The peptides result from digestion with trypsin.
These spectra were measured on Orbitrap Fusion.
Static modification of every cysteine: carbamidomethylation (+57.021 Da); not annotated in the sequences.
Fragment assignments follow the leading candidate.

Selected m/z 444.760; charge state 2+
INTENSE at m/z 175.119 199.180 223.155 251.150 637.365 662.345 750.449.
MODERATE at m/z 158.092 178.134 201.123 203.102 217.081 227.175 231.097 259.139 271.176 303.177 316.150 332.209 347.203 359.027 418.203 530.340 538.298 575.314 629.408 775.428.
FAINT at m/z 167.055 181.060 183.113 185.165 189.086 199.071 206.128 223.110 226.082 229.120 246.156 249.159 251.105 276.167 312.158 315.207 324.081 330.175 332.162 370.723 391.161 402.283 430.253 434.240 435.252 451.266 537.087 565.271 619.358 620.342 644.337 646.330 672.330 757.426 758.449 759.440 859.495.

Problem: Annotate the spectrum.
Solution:
- y1-NH3, 158.09
- y1, 175.12
- a2, 199.18
- b2, 227.18
- y2-NH3, 259.14
- y2, 276.17
- internal SEV, 316.15
- y3-NH3, 330.18
- y3, 347.20
- y5, 575.31
- y6-H2O, 644.34
- y6, 662.35
- y7-H2O, 757.43
- y7, 775.43

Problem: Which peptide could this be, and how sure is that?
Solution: LLSEVATR [95%]
Apparently also in the isolation window: ENDLTEVQVKR [z=3] - y3 402.28, y4 530.34, y5 629.41, y6 758.45, y7 859.50